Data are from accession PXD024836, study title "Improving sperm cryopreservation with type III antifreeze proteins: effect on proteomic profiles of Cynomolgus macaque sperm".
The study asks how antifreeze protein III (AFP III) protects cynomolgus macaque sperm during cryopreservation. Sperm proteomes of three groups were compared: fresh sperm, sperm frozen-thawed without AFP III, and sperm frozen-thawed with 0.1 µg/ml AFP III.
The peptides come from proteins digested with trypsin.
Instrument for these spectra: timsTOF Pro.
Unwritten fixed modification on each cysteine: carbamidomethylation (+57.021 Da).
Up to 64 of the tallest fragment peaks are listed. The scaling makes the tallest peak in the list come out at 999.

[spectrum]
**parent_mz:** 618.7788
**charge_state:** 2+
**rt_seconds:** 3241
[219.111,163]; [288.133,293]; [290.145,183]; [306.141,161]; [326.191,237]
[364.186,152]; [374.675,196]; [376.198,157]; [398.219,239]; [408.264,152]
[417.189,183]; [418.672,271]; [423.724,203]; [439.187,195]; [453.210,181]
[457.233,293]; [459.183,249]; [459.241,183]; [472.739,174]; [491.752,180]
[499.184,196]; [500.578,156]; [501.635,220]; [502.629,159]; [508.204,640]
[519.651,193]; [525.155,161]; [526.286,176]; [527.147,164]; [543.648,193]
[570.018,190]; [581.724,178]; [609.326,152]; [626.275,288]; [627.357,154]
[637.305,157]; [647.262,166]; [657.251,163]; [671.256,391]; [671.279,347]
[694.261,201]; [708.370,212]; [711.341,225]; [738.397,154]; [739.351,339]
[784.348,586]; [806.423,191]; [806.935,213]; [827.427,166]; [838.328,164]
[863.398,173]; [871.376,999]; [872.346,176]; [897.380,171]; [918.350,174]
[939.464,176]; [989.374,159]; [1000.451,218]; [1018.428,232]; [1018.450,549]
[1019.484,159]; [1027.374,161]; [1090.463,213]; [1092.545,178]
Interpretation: FAFSIYDMDK, probability 99%
Mods: none | Molecular formula: C58H81N11O17S | Calculated mass: 1235.5533 Da | Precursor mass error: -8.3 ppm | Cleavages seen: 4 of 9 | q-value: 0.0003 | Neutral mass: 1235.543 Da | Residues the ladder does not order: F1-A2, I5-Y6, D7-K10
Ions assigned:
| m/z | ion |
|---|---|
| 219.11 | b2+ |
| 288.13 | int AFS-H2O |
| 306.14 | int AFS |
| 364.19 | int SIY |
| 453.21 | b4+ |
| 508.20 | y4+ |
| 711.34 | b6-H2O+ |
| 784.35 | y6+ |
| 871.38 | y7+ |
| 1018.45 | y8+ |